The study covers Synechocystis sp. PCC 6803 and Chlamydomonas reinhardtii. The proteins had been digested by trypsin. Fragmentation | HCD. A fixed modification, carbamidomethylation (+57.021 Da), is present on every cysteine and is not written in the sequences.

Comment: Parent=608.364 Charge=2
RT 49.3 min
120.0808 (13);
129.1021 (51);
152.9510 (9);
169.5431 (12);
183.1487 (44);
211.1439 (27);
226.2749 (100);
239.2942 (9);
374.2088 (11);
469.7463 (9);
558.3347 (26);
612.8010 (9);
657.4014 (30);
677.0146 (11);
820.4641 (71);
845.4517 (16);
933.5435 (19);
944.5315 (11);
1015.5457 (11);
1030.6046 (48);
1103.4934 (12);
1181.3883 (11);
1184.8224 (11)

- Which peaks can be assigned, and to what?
  374.2088 is y3 +AQR, 558.3347 is y5 +AL, 657.4014 is y6 +V, 820.4641 is y7 +Y, 933.5435 is y8 +L, 1030.6046 is y9 +P

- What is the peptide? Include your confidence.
  GKPLYVALAQR
Certainty: very high, 99%

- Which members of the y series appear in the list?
  y3, y5, y6, y7, y8 and y9.